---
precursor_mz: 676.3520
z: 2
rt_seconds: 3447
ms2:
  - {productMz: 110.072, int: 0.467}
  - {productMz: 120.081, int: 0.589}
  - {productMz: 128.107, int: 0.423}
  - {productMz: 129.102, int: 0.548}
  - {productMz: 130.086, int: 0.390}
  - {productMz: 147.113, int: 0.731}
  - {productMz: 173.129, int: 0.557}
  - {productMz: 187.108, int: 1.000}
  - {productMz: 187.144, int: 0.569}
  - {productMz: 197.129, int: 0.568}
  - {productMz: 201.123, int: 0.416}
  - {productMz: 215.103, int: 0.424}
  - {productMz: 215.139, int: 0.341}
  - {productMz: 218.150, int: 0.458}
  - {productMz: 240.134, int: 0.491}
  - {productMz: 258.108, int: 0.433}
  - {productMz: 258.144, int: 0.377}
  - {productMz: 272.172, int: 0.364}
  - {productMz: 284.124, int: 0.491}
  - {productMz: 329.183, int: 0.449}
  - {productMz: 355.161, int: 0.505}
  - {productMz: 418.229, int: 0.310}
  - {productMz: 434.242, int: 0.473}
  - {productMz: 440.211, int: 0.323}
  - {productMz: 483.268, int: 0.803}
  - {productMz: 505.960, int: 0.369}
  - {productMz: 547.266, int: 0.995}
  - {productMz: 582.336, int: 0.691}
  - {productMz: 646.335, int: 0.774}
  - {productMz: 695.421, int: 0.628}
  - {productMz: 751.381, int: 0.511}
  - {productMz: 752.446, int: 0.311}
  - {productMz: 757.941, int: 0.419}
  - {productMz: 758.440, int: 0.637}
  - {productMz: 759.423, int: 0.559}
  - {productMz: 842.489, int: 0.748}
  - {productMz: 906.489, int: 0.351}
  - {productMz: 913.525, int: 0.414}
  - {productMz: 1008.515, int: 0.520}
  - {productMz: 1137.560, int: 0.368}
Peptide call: LTESGLSMVTWK
ID confidence: 0.90
Lower-ranked matches: none
Formula: C60H98N14O19S
Calculated monoisotopic mass: 1350.6853 Da
Precursor error: +3.0 ppm
Share of listed intensity explained: 32%
Bonds covered: 5 of 11
Source protein: RE54691p (Dmel\CG3803, Q9W1F5)
Protein positions: 71-82
Neutral mass: 1350.689 Da
Residues the ladder does not order: L1-T2, S4-L6, S7-V9, T10-W11
Peak annotations: 147.113 (y1 +K); 434.242 (y3 +TW); 751.381 (y6 +SMV); 1008.515 (y9 +SGL); 1137.560 (y10 +E); 215.139 (b2 +LT); 129.102 (y1-H2O); 130.086 (y1-NH3); 646.335 (y5-H2O); 197.129 (b2-H2O); 187.144 (a2); 240.134 (internal-SGL-H2O); 258.144 (internal-SGL)

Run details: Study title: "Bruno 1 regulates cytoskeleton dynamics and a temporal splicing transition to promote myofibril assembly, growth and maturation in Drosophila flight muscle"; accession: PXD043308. Sampled organism(s): Drosophila melanogaster. Conditions of this sample: material: flight muscle. Protein cleavage by trypsin. How were the spectra acquired? On Q Exactive HF, using HCD.